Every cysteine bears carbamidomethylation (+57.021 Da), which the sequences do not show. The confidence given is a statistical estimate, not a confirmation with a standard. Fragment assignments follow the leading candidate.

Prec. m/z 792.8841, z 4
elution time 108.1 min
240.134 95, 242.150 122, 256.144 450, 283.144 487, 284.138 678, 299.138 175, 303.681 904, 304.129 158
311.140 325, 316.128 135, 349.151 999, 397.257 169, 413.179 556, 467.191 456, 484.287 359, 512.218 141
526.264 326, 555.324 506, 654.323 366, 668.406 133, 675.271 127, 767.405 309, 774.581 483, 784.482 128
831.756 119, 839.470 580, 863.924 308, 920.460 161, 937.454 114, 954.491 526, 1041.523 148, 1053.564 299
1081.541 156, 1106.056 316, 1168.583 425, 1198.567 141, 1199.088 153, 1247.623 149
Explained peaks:
349.151: b3+
284.138: internal PW
839.470: y8+
413.179: internal PWE
954.491: y9+
555.324: y5+
283.144: internal FY-CO
256.144: internal PW-CO
1168.583: y11+
484.287: y4+
526.264: internal PWEL
311.140: internal FY
1106.056: y19++
863.924: y15++
1053.564: y10+
397.257: y3+
920.460: y16++
1199.088: y20++
1247.623: y21++
1041.523: y18++
512.218: b4+
316.128: internal WE
668.406: y6+
675.271: b5+
Leading candidate: SNFYYPWELQ[Deamidated]IWDEKDVDGNIASHIK, 55% or SNFYYPWELQIWDEKDVDGNIASHIK selected as M+1, 40%
Either deamidation, or the instrument picked a heavier isotope.
Species: Streptococcus mutans

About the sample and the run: Sampled organism(s): Streptococcus mutans serotype C. Bligh and Dyer protein extraction, trypsin/Lys-C digestion, nanoLC on C18 with a 260 min gradient, Q Exactive HF Orbitrap, label-free, data-dependent acquisition. Sample conditions: material: cytoplasmic membrane; medium: Terleckyj defined medium; genotype: wild type. Digested with trypsin. Spectra from Q Exactive HF.